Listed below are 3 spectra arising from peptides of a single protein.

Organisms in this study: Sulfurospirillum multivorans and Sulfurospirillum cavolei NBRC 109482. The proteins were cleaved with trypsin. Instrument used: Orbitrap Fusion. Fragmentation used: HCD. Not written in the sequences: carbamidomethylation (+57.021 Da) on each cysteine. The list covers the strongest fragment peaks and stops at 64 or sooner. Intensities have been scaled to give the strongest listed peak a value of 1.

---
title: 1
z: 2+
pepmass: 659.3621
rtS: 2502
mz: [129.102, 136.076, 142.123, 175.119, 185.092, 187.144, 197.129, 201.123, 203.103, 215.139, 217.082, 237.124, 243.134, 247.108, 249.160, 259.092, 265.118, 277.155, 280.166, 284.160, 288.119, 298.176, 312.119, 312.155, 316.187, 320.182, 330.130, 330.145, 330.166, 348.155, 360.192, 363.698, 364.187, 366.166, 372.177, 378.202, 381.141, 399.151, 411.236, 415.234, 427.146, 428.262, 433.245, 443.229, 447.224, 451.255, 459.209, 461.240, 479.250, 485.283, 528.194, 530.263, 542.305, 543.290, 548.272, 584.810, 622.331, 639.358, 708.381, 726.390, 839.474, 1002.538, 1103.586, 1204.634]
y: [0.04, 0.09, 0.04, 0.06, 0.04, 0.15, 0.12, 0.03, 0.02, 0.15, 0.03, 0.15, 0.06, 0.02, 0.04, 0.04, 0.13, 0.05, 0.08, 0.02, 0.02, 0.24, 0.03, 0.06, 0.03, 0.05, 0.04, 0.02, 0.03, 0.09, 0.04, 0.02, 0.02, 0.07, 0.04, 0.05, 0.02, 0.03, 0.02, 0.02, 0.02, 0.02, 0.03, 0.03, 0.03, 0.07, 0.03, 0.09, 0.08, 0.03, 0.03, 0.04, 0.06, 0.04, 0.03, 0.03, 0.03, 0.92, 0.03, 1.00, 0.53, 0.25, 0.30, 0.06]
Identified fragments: y1+ at 175.119, y4+ at 428.262, y5+ at 485.283, y6+ at 542.305, y7+ at 639.358, y7++ at 320.182, y8+ at 726.390, y8++ at 363.698, y9+ at 839.474, y10+ at 1002.538, y11+ at 1103.586, y12+ at 1204.634, b2+ at 215.139, b3+ at 316.187, b4+ at 479.250, y4-NH3+ at 411.236, y7-NH3+ at 622.331, y8-H2O+ at 708.381, y11-H2O++ at 543.290, b2-H2O+ at 197.129, b3-H2O+ at 298.176, b4-H2O+ at 461.240, a2+ at 187.144, a4+ at 451.255, internal-SP at 185.092, internal-LS at 201.123, internal-TT at 203.103, internal-TY-CO at 237.124, internal-TY-H2O at 247.108, internal-YL-CO at 249.160, internal-TY at 265.118, internal-YL at 277.155, internal-TTY-H2O at 348.155, internal-TYL-H2O at 360.192, internal-YLS at 364.187, internal-TTY at 366.166, internal-TYL at 378.202, imm(Y) at 136.076
Call: ITTYLSPGGPGVR
Certainty: confident, 99%

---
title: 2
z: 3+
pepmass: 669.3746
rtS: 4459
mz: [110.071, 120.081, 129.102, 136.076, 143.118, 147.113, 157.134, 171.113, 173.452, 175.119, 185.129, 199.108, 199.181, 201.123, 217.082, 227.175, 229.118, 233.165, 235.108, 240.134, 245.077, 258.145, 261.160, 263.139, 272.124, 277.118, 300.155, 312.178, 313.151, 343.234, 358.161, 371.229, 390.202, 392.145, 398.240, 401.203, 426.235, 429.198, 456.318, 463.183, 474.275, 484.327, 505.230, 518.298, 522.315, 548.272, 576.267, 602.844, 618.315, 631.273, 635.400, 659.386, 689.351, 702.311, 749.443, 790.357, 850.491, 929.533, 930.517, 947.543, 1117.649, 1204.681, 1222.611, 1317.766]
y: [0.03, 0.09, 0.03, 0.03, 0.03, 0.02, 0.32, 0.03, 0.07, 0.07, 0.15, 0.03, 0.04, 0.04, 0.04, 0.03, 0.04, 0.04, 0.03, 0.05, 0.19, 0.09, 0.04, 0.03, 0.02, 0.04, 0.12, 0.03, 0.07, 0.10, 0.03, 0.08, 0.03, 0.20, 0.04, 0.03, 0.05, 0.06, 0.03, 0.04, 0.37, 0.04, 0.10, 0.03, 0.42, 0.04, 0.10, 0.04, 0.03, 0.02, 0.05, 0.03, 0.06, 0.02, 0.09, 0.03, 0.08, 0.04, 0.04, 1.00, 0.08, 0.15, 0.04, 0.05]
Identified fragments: y1+ at 175.119, y2+ at 312.178, y4+ at 522.315, y5+ at 635.400, y6+ at 749.443, y7+ at 850.491, y8+ at 947.543, y8++ at 474.275, y10+ at 1117.649, y11+ at 1204.681, y11++ at 602.844, y12+ at 1317.766, y12++ at 659.386, b2+ at 185.129, b3+ at 300.155, b4+ at 429.198, b5+ at 576.267, b6+ at 689.351, y8-H2O+ at 929.533, y8-NH3+ at 930.517, a2+ at 157.134, a4+ at 401.203, a5+ at 548.272, internal-GI-CO at 143.118, internal-GI at 171.113, internal-PT at 199.108, internal-II-CO at 199.181, internal-IS at 201.123, internal-DE-CO at 217.082, internal-II at 227.175, internal-LD at 229.118, internal-FI-CO at 233.165, internal-ISG-H2O at 240.134, internal-DE at 245.077, internal-ISG at 258.145, internal-FI at 261.160, internal-EF at 277.118, internal-PTN at 313.151, internal-LDE at 358.161, internal-IISG at 371.229, internal-EFI at 390.202, internal-DEF at 392.145, internal-IPTN at 426.235, internal-LDEF at 505.230, imm(H) at 110.071, imm(F) at 120.081
Call: ALDEFIISGIPTNIPLHR
Certainty: confident, 99%

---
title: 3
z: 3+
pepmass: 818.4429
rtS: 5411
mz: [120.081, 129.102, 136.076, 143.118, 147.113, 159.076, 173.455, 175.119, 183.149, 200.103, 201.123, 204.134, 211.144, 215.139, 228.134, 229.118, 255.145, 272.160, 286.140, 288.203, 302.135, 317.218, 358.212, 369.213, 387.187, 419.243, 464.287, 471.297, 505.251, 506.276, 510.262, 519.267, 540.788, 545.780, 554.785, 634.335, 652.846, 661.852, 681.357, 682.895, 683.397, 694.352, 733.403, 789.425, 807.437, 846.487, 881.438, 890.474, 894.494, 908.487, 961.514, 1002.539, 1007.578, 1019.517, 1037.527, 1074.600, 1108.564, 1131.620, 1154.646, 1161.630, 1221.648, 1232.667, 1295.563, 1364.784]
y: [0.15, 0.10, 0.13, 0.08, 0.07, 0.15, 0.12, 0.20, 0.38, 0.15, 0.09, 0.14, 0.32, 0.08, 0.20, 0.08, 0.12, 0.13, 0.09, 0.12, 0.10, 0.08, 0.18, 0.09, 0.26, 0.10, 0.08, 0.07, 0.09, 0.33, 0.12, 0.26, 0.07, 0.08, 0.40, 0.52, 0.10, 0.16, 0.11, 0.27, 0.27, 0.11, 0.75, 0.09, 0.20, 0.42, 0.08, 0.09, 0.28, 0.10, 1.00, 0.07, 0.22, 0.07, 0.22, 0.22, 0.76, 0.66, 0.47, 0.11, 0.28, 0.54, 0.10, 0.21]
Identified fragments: y1+ at 175.119, y2+ at 288.203, y3+ at 419.243, y4+ at 506.276, y5+ at 634.335, y6+ at 733.403, y7+ at 846.487, y8+ at 961.514, y9+ at 1074.600, y10+ at 1131.620, y11+ at 1232.667, b2+ at 228.134, b6+ at 694.352, b7+ at 807.437, b8+ at 908.487, b9+ at 1037.527, b9++ at 519.267, b10+ at 1108.564, b10++ at 554.785, b11+ at 1221.648, b12++ at 661.852, b7-H2O+ at 789.425, b8-H2O+ at 890.474, b9-H2O+ at 1019.517, b9-H2O++ at 510.262, b10-H2O++ at 545.780, b12-H2O++ at 652.846, b13-H2O++ at 681.357, internal-VE-CO at 201.123, internal-TI at 215.139, internal-VE at 229.118, internal-GID at 286.140, internal-TEA at 302.135, internal-TGID at 387.187
Call: VQVEHTITEAITGIDIVQSMIR
Certainty: confident, 99%
Probably mixed in: SALPIFITDTLFIGK (2+, m/z 818.47): y1+ at 147.113, b2+ at 159.076, y2+ at 204.134, b3+ at 272.160, y3+ at 317.218, b4+ at 369.213, y4+ at 464.287, y8+ at 894.494, y9+ at 1007.578, y10+ at 1154.646, y12+ at 1364.784

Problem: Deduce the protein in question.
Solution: 2-oxoglutarate carboxylase (SMUL_2577, A0AA86DZ02, Sulfurospirillum multivorans).

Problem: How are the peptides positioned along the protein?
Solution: VQVEHTITEAITGIDIVQSMIR (296-317), ITTYLSPGGPGVR (358-370), ALDEFIISGIPTNIPLHR (409-426).

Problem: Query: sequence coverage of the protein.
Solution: Coverage: 53 of 481 residues, 11%.